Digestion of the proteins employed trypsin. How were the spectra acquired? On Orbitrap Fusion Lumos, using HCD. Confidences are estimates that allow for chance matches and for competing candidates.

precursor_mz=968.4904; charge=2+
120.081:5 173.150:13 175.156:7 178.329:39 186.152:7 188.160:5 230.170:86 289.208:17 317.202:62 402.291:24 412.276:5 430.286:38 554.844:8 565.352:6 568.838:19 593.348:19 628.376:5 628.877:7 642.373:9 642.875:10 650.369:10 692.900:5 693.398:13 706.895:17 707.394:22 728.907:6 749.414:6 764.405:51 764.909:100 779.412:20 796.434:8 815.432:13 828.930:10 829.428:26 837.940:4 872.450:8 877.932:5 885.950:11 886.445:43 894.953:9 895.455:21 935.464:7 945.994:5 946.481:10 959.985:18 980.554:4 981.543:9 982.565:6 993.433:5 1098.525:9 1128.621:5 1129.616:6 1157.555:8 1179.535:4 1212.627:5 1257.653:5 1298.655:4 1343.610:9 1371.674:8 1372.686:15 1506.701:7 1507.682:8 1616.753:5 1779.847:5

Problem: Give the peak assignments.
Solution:
y7	1157.555
y10	1506.701
b1	317.202
b2	430.286
b3	593.348
b4	650.369
b5	779.412
b6^2	568.838
b7^2	642.373
b8^2	706.895
b9^2	764.405
b10^2	828.930
b11^2	885.950
b2-H2O	412.276
a1	289.208
a2	402.291
a3	565.352
int. YGEK[TMT6plex]	707.394
Imm-F	120.081
tag ion	230.170
b7^2 13C	642.875

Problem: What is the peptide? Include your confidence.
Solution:
  [TMT6plex]-SIYGEK[TMT6plex]FEDENF (high, 99%)